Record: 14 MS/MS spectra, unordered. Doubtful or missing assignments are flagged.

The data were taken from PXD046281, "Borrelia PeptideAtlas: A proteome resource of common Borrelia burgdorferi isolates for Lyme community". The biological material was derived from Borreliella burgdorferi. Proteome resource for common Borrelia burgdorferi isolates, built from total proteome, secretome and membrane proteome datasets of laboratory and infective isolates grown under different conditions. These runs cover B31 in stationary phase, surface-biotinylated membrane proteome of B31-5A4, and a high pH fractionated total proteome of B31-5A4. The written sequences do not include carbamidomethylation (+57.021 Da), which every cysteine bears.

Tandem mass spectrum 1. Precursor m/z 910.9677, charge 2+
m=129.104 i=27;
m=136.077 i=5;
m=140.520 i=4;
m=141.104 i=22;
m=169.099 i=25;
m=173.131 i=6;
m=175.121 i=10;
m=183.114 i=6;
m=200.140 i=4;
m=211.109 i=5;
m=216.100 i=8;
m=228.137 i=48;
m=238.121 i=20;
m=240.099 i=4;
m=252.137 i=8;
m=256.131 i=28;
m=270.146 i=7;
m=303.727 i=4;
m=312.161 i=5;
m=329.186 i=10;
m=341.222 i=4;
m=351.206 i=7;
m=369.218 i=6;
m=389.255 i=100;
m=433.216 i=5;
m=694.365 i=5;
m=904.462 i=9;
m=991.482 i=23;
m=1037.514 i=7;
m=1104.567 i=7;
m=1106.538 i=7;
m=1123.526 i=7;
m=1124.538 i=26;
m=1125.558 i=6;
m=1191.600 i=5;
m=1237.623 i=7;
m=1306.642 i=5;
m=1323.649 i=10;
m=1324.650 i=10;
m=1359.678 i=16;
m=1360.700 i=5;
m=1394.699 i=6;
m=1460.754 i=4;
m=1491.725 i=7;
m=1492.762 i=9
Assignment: unidentified

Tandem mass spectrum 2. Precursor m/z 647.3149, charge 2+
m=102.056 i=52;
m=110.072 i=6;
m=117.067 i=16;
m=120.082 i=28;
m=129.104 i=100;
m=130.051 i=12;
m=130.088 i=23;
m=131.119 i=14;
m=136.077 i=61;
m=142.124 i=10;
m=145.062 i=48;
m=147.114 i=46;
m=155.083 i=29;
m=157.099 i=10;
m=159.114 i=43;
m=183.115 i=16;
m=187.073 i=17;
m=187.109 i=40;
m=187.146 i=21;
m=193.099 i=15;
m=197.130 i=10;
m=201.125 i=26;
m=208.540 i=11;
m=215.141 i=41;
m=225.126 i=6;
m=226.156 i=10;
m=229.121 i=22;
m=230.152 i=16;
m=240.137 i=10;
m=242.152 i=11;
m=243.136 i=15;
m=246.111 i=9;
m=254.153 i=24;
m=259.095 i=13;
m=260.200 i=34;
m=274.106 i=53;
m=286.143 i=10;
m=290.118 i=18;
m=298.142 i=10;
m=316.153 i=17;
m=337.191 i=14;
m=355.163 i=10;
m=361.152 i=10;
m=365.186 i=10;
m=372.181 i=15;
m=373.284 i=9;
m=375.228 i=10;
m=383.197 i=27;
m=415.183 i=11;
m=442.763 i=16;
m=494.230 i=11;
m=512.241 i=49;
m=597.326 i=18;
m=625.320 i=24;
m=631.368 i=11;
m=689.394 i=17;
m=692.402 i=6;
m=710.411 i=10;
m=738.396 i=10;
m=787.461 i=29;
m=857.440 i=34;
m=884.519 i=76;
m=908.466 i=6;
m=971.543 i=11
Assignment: not identified

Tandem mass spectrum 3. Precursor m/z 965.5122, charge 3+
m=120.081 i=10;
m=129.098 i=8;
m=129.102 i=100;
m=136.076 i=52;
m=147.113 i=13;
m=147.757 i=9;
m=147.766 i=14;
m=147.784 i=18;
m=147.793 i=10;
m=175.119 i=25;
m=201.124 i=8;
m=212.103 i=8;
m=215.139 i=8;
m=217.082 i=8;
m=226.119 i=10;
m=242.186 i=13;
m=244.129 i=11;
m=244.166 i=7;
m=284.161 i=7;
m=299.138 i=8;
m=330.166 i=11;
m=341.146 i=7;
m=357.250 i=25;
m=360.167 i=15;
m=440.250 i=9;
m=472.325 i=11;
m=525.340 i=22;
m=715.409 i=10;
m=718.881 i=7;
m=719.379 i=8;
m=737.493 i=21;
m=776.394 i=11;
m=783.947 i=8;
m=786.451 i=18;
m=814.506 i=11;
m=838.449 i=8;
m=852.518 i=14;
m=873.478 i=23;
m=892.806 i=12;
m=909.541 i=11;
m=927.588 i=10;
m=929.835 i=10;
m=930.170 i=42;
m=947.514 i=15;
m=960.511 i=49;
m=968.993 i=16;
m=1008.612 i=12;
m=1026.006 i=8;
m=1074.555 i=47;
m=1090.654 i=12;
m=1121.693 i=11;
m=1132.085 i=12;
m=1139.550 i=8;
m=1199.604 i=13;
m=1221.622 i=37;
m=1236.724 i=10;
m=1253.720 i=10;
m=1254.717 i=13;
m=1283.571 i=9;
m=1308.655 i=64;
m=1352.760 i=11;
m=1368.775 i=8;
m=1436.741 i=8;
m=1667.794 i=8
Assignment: [+42.0106]-IKISM[+15.9949]LVDGVLDDKSFNSSANEALLR selected as M+1 (prob. 0.90)
Marked peaks: 175.119 = y1; 472.325 = y4; 715.409 = y6; 786.451 = y7; 873.478 = y8; 960.511 = y9; 1074.555 = y10; 1221.622 = y11; 1308.655 = y12; 1436.741 = y13; 718.881 = y13 2+; 776.394 = y14 2+; 1026.006 = y19 2+; 1132.085 = y21 2+; 120.081 = imm(F); 719.379 = y13 2+ isotope

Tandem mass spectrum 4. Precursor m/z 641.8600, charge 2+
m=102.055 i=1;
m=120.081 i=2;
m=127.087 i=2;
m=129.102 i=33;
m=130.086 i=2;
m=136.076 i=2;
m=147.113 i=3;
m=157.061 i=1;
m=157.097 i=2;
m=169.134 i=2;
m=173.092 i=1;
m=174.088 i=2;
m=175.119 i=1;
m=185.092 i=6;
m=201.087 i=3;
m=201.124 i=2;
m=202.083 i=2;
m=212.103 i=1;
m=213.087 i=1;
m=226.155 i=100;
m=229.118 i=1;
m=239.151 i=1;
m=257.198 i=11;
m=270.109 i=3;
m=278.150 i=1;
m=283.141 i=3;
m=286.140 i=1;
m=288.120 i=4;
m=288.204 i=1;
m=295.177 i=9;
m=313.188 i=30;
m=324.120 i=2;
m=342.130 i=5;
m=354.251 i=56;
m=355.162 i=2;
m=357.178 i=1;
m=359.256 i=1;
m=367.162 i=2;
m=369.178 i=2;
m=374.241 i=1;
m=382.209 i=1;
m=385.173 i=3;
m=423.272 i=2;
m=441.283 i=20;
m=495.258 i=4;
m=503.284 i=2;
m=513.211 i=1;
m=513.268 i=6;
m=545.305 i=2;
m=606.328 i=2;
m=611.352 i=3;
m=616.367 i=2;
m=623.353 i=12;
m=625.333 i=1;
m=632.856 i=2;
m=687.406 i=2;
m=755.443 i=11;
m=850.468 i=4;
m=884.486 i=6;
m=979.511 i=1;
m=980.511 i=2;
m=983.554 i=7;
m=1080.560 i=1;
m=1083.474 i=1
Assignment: none found

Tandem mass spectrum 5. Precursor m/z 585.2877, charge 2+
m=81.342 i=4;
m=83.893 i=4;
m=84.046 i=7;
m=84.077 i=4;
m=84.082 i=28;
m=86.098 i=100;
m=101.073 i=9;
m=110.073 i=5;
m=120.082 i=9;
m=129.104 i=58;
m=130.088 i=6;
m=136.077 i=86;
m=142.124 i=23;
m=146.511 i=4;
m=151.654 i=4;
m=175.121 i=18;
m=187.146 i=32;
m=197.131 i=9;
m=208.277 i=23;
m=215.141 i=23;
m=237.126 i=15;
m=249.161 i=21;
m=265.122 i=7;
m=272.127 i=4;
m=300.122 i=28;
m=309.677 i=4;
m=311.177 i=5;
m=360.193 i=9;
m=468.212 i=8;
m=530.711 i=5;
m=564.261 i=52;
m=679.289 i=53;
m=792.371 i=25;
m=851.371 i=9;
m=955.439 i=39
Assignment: ITYIDACASR (prob. 0.99)
Marked peaks: 175.121 = y1; 564.261 = y5; 679.289 = y6; 792.371 = y7; 955.439 = y8; 215.141 = b2; 197.131 = b2-H2O; 360.193 = b3-H2O; 187.146 = a2; 237.126 = int(TY-CO); 265.122 = int(TY); 86.098 = imm(L/I); 136.077 = imm(Y)

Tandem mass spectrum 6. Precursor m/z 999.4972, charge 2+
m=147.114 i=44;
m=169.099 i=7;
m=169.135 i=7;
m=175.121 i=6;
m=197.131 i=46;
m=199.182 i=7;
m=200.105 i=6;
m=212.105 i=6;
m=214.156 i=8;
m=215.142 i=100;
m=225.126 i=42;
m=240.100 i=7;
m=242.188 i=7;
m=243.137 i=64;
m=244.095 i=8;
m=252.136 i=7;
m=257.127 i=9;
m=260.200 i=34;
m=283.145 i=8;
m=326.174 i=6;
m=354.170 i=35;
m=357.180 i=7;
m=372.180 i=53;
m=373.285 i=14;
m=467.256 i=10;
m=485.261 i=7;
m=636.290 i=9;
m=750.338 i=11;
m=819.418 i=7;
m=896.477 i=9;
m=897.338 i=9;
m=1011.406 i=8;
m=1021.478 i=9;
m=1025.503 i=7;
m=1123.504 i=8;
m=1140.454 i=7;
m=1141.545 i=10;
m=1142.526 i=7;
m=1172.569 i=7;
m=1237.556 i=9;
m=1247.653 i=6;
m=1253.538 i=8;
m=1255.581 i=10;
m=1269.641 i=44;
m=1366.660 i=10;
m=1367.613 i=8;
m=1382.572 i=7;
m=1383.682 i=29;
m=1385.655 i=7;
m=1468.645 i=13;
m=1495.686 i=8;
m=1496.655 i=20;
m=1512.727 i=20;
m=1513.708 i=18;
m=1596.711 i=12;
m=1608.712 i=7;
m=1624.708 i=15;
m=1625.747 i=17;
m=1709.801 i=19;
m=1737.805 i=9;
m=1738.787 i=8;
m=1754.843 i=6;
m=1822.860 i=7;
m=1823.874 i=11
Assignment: no peptide assigned

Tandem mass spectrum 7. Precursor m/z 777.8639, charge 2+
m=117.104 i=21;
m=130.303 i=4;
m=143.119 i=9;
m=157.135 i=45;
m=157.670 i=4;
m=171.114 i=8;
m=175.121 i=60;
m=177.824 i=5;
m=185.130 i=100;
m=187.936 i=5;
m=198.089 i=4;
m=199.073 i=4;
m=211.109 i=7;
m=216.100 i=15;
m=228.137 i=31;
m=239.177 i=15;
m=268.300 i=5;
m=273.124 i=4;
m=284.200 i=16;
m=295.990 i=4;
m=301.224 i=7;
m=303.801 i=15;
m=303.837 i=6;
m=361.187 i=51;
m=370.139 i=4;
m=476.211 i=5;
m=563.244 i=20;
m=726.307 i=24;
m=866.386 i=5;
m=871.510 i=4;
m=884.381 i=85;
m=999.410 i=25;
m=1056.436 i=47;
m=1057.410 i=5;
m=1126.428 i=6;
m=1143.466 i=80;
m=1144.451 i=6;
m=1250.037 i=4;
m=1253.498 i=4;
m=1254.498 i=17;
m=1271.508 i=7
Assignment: LAVQSGN[+0.9840]GTYSDADR (prob. 0.99)
Marked peaks: 175.121 = y1; 361.187 = y3; 476.211 = y4; 563.244 = y5; 726.307 = y6; 884.381 = y8; 999.410 = y9; 1056.436 = y10; 1143.466 = y11; 1271.508 = y12; 185.130 = b2; 284.200 = b3; 273.124 = y2-NH3; 866.386 = y8-H2O; 1126.428 = y11-NH3; 1253.498 = y12-H2O; 1254.498 = y12-NH3; 157.135 = a2; 143.119 = int(AV-CO); 171.114 = int(AV); 198.089 = int(QS-H2O); 216.100 = int(QS); 228.137 = int(VQ); 1144.451 = y11 isotope

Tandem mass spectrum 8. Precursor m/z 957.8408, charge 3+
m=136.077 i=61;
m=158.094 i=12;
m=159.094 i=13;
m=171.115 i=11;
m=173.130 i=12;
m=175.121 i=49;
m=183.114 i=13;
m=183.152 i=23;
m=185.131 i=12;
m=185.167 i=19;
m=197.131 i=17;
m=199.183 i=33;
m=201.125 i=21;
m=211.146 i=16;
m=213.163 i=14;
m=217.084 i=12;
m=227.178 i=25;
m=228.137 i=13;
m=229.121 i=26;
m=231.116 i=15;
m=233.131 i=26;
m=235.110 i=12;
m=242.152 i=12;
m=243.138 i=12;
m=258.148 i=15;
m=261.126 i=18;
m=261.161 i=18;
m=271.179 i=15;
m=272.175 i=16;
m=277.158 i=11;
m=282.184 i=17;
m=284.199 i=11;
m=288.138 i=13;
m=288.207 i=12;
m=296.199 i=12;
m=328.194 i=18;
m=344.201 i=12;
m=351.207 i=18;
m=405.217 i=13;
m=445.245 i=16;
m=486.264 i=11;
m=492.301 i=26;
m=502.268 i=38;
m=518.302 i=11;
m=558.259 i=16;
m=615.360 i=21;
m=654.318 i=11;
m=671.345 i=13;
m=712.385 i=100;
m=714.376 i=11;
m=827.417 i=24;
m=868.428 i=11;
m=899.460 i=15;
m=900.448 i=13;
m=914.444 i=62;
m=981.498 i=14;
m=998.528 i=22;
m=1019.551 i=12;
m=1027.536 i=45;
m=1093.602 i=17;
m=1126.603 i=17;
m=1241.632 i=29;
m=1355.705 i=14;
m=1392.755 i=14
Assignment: unknown

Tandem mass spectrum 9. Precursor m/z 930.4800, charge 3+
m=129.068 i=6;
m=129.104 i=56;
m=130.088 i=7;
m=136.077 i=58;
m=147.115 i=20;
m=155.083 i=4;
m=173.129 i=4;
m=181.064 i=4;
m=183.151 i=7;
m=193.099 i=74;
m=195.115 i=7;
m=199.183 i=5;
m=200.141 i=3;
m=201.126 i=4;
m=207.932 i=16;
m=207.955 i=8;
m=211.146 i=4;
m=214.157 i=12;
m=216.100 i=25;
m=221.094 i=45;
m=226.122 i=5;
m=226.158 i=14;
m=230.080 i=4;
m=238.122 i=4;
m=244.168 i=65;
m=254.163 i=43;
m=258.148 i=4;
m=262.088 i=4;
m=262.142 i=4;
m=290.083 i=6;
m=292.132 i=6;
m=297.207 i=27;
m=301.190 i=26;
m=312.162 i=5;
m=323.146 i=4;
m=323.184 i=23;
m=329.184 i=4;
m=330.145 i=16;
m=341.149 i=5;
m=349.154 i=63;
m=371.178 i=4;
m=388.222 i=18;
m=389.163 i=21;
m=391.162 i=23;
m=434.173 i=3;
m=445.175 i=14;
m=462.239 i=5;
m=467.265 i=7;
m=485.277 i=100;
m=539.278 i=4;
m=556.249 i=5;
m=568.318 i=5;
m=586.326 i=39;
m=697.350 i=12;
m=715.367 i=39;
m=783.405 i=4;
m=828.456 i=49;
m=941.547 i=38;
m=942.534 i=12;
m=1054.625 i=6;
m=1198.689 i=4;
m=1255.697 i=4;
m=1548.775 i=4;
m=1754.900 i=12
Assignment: GYQISQNDKPICEGGSLLIETPSGPK selected as M+1 (prob. 0.85); or GYQISQN[+0.9840]DKPICEGGSLLIETPSGPK (prob. 0.10)
A deamidated peptide is hard to tell from a heavier isotope of the unmodified one.
Marked peaks (best match): 147.115 = y1; 244.168 = y2; 301.190 = y3; 388.222 = y4; 485.277 = y5; 586.326 = y6; 715.367 = y7; 828.456 = y8; 941.547 = y9; 1054.625 = y10; 1198.689 = y12; 1255.697 = y13; 1754.900 = y17; 221.094 = b2; 349.154 = b3; 462.239 = b4; 129.104 = y1-H2O; 130.088 = y1-NH3; 226.158 = y2-H2O; 467.265 = y5-H2O; 568.318 = y6-H2O; 193.099 = a2; 155.083 = int(GP); 173.129 = int(IS-CO); 183.151 = int(PI-CO); 201.126 = int(IS); 211.146 = int(PI); 216.100 = int(SQ); 230.080 = int(ND); 258.148 = int(GSL); 262.088 = int(CE-CO); 290.083 = int(CE); 292.132 = int(YQ); 329.184 = int(QIS); 330.145 = int(SQN); 371.178 = int(PIC); 445.175 = int(SQND); 136.077 = imm(Y)

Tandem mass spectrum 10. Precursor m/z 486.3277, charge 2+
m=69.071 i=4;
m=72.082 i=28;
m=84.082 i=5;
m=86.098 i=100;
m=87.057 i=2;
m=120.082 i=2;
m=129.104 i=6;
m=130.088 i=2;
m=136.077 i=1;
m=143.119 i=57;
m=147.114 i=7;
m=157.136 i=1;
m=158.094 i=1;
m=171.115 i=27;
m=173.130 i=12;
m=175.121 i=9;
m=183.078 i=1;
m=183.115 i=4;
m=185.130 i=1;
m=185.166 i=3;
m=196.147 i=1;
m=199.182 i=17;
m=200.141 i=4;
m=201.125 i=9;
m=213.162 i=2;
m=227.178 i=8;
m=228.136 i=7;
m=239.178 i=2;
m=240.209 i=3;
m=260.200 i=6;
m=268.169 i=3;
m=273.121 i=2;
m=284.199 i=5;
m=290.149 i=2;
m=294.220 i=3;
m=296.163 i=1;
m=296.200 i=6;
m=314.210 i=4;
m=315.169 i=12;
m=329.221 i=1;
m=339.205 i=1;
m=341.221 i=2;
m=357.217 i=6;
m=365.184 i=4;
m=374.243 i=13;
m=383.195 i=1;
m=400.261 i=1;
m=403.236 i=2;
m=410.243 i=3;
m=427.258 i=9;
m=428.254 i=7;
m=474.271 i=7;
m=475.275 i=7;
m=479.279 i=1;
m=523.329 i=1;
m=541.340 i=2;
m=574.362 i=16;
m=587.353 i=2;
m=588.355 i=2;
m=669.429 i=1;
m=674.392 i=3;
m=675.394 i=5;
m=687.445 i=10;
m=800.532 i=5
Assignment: unidentified

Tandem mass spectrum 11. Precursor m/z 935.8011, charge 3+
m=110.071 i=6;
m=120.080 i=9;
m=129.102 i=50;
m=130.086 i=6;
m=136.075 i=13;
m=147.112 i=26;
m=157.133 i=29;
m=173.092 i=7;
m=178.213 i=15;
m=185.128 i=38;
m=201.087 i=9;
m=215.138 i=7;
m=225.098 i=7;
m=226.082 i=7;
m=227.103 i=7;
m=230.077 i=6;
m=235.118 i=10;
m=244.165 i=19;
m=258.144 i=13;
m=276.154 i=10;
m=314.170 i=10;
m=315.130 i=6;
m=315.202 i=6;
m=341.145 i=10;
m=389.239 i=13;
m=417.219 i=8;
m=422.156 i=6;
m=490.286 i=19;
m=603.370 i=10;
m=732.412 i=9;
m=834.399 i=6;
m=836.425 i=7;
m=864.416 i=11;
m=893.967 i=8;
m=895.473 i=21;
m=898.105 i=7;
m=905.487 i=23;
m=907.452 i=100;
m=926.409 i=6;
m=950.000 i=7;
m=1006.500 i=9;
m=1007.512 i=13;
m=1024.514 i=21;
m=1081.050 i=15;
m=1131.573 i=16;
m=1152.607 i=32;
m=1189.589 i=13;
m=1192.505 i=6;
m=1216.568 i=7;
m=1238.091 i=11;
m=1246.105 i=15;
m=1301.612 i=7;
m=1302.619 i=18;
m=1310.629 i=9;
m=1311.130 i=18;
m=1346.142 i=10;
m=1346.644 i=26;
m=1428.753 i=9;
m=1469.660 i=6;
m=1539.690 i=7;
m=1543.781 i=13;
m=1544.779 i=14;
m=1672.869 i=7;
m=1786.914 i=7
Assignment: IAENDTFDLNKDYIKEYEITLEK selected as M+1 (prob. 0.90)
Marked peaks: 147.112 = y1; 276.154 = y2; 389.239 = y3; 490.286 = y4; 603.370 = y5; 732.412 = y6; 895.473 = y7; 1024.514 = y8; 1152.607 = y9; 1428.753 = y11; 1543.781 = y12; 950.000 = y15 2+; 1007.512 = y16 2+; 1081.050 = y17 2+; 1131.573 = y18 2+; 1246.105 = y20 2+; 1310.629 = y21 2+; 1346.142 = y22 2+; 185.128 = b2; 314.170 = b3; 1539.690 = b13; 129.102 = y1-H2O; 130.086 = y1-NH3; 258.144 = y2-H2O; 1006.500 = y8-H2O; 1301.612 = y21-H2O 2+; 157.133 = a2; 173.092 = int(AE-CO); 201.087 = int(AE); 215.138 = int(IT); 230.077 = int(ND); 315.130 = int(AEN); 422.156 = int(EYE); 120.080 = imm(F); 136.075 = imm(Y); 1311.130 = y21 2+ isotope; 1346.644 = y22 2+ isotope; 1544.779 = y12 isotope

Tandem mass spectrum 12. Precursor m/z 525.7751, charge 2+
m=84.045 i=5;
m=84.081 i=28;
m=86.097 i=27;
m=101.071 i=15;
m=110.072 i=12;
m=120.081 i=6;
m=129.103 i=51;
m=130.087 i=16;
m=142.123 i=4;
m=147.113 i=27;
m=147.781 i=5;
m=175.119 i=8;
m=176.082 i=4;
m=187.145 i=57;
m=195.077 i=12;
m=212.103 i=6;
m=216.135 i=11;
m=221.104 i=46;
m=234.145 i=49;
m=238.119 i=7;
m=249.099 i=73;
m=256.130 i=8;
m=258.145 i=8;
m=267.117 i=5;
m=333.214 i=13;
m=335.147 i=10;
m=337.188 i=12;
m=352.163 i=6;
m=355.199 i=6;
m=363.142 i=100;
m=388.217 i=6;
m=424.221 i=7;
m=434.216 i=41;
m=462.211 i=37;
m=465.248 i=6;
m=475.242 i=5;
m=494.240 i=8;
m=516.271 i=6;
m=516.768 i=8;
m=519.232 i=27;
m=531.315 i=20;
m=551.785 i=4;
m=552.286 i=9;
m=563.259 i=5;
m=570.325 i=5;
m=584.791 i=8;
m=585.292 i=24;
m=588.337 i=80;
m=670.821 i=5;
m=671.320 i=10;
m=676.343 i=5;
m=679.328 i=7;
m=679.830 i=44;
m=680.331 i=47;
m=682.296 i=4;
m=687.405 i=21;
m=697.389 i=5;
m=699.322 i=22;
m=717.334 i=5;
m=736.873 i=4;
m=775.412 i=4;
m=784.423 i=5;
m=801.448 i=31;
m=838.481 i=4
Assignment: KEILSMN[+0.9840]SK (prob. 0.90)
Marked peaks: 147.113 = y1; 234.145 = y2; 680.331 = y6; 258.145 = b2; 129.103 = y1-H2O; 130.087 = y1-NH3; 216.135 = y2-H2O; 462.211 = y4-H2O; 775.412 = y7-H2O; 388.217 = y7-H2O 2+; 516.768 = parent-H2O 2+; 84.045 = imm(E-H2O); 84.081 = imm(K-NH3); 86.097 = imm(L/I)

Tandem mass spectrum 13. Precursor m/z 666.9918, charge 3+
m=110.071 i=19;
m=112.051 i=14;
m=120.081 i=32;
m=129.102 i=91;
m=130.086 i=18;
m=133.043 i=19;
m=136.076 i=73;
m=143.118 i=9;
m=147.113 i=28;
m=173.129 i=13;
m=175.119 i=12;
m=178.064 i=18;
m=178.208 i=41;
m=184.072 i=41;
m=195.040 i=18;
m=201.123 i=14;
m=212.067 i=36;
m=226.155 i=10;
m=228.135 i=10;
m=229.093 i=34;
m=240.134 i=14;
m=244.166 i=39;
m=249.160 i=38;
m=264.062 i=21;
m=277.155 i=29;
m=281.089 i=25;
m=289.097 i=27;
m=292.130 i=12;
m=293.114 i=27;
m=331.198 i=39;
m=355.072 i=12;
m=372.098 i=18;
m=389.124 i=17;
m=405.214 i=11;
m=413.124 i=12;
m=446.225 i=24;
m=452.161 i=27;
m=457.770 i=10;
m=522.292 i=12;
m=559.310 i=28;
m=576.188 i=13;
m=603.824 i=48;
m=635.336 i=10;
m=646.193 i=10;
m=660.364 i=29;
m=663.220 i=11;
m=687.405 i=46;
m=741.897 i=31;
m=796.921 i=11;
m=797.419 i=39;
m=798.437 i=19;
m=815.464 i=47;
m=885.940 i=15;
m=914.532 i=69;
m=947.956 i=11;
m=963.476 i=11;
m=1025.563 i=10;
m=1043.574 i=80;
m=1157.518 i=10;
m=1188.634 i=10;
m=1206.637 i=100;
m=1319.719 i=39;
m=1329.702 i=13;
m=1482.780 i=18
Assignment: NNCQYLYEVQKIDSPK (prob. 0.99)
Marked peaks: 147.113 = y1; 244.166 = y2; 331.198 = y3; 446.225 = y4; 559.310 = y5; 687.405 = y6; 815.464 = y7; 914.532 = y8; 457.770 = y8 2+; 1043.574 = y9; 522.292 = y9 2+; 1206.637 = y10; 603.824 = y10 2+; 1319.719 = y11; 660.364 = y11 2+; 1482.780 = y12; 741.897 = y12 2+; 885.940 = y14 2+; 229.093 = b2; 389.124 = b3; 129.102 = y1-H2O; 130.086 = y1-NH3; 226.155 = y2-H2O; 798.437 = y7-NH3; 1025.563 = y9-H2O; 1188.634 = y10-H2O; 796.921 = y13-H2O 2+; 797.419 = y13-NH3 2+; 212.067 = b2-NH3; 372.098 = b3-NH3; 663.220 = b5-NH3; 228.135 = int(VQ); 249.160 = int(YL-CO); 277.155 = int(YL); 289.097 = int(CQ); 292.130 = int(QY); 293.114 = int(YE); 405.214 = int(QYL); 452.161 = int(CQY); 133.043 = imm(C(cam)); 136.076 = imm(Y)

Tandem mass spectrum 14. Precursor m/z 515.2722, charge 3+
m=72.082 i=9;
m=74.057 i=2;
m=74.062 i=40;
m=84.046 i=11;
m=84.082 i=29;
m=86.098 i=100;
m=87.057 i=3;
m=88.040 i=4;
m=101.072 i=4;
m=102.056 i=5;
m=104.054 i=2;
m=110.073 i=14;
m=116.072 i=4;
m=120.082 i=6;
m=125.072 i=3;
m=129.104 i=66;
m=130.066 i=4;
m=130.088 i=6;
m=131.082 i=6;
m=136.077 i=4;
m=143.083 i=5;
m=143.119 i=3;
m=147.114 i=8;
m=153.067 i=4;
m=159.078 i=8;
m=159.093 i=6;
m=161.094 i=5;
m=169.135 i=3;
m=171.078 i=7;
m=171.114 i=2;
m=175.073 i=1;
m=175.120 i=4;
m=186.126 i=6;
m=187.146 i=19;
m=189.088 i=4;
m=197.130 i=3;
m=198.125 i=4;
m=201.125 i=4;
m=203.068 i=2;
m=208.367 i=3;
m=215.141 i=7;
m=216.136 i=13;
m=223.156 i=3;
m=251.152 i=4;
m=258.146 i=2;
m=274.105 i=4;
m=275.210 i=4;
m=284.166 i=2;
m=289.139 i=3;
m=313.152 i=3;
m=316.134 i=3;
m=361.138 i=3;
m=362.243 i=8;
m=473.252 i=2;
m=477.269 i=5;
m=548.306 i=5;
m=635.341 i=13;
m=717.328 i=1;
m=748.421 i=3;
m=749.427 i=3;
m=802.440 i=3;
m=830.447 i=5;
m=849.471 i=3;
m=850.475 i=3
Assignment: unknown